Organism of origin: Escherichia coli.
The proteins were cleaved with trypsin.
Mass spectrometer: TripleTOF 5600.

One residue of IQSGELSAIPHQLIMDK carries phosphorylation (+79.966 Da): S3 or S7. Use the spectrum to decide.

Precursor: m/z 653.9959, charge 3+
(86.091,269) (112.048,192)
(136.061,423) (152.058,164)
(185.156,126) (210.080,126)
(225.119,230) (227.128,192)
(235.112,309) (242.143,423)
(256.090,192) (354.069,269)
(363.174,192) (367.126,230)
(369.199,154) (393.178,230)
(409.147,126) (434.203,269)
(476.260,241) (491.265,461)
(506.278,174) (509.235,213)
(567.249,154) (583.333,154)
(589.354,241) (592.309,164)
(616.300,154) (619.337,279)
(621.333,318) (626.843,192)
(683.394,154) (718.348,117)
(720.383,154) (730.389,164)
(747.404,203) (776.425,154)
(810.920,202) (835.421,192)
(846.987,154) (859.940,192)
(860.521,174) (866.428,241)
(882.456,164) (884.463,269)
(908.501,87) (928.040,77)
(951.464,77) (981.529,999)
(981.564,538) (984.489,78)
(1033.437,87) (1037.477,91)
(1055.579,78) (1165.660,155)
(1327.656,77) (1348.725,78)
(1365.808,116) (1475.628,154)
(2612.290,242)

The ion evidence from y11^2 at 626.843, y12^2 at 683.394 and y14^2 at 776.425 matches a modified S3 and not a modification on S7. Site = S3; peptide = IQS(+79.97)GELSAIPHQLIMDK.

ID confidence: 0.99
Peak labels: 225.119 -> b2-17, 354.069 -> int S(+79.97)GE, 393.178 -> y3, 409.147 -> b3, 491.265 -> y8^2, 583.333 -> y10^2, 616.300 -> y16^3, 619.337 -> y5, 621.333 -> precursor-98^3, 626.843 -> y11^2, 683.394 -> y12^2, 730.389 -> y6-17, 747.404 -> y6, 776.425 -> y14^2, 810.920 -> y15-98^2, 884.463 -> y7, 981.529 -> y8, 1165.660 -> y10, 1348.725 -> y12-17